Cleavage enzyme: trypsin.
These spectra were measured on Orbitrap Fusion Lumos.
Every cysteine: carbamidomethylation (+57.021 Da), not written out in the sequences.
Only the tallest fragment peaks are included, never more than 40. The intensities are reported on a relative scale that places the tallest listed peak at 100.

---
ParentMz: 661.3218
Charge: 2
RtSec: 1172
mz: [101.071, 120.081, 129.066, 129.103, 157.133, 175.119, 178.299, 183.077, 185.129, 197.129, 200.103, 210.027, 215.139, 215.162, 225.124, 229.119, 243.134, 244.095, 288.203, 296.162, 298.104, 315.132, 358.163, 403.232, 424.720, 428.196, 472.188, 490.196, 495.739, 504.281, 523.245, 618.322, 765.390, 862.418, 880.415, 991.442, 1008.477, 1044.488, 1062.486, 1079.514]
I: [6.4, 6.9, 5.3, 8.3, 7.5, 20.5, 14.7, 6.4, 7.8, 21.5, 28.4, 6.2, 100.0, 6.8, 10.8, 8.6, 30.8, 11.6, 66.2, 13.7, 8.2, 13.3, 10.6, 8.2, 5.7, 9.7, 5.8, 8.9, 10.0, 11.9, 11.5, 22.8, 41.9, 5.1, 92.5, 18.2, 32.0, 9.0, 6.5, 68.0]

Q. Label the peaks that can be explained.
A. Q immonium = 101.071, F immonium = 120.081, int IA-CO = 157.133, y1 = 175.119, int IA = 185.129, int AQ = 200.103, a2 = 215.139, b2-H2O = 225.124, int DL = 229.119, b2 = 243.134, int QD = 244.095, y2 = 288.203, b3-H2O = 296.162, int AQD = 315.132, y3 = 403.232, y8-H2O++ = 495.739, y4 = 504.281, y5 = 618.322, y6 = 765.390, y7 = 880.415, y8-NH3 = 991.442, y8 = 1008.477, y9-NH3 = 1062.486, y9 = 1079.514

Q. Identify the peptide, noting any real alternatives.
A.
1. EIAQDFNTDLR: 99%

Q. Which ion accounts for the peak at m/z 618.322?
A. The identity of the m/z 618.322 peak is y5: the last 5 residues (NTDLR), charge 1+.